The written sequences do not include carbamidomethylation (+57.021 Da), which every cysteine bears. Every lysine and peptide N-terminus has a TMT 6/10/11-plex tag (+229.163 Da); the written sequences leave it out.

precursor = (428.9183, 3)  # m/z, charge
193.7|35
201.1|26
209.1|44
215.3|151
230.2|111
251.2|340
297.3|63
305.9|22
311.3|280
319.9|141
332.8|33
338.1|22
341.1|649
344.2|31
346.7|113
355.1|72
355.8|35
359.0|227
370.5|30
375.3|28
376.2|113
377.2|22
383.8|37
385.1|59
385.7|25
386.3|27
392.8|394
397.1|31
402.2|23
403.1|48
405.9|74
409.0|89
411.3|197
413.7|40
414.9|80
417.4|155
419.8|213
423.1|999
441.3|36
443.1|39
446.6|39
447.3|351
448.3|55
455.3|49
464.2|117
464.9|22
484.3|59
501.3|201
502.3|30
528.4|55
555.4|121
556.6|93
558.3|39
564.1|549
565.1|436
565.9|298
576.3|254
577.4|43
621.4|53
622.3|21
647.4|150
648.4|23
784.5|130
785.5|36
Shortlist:
* RDHAEAK | 99%
Mods: only the fixed ones | Elemental formula: C49[13C]8H95N15[15N]2O16 | Calculated monoisotopic mass: 1283.7352 Da | Mass error: -1.6 ppm | Bonds covered: 5 of 6 | Organism: Mus musculus | Stretches of unproven order: R1-D2
Annotation:
193.7|35 <none>
201.1|26 <none>
209.1|44 <none>
215.3|151 <none>
230.2|111 <none>
251.2|340 <b2++>
297.3|63 <none>
305.9|22 <none>
311.3|280 <none>
319.9|141 <b3++>
332.8|33 <none>
338.1|22 <none>
341.1|649 <none>
344.2|31 <none>
346.7|113 <none>
355.1|72 <none>
355.8|35 <none>
359.0|227 <none>
370.5|30 <none>
375.3|28 <none>
376.2|113 <y1>
377.2|22 <y1 M+1>
383.8|37 <none>
385.1|59 <none>
385.7|25 <none>
386.3|27 <none>
392.8|394 <y5++>
397.1|31 <none>
402.2|23 <none>
403.1|48 <none>
405.9|74 <none>
409.0|89 <none>
411.3|197 <none>
413.7|40 <none>
414.9|80 <none>
417.4|155 <none>
419.8|213 <b5++>
423.1|999 <precursor-H2O+++>
441.3|36 <none>
443.1|39 <none>
446.6|39 <none>
447.3|351 <y2>
448.3|55 <y2 M+1>
455.3|49 <b6++>
464.2|117 <none>
464.9|22 <none>
484.3|59 <b2-NH3>
501.3|201 <b2>
502.3|30 <b2 M+1>
528.4|55 <none>
555.4|121 <none>
556.6|93 <none>
558.3|39 <y3-H2O>
564.1|549 <none>
565.1|436 <none>
565.9|298 <none>
576.3|254 <y3>
577.4|43 <y3 M+1>
621.4|53 <none>
622.3|21 <none>
647.4|150 <y4>
648.4|23 <y4 M+1>
784.5|130 <y5>
785.5|36 <y5 M+1>

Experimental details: Species of origin: Mus musculus. The protease used was trypsin. Instrument: Orbitrap Fusion Lumos, CID. The fragment scans are low resolution (about ±0.5 m/z).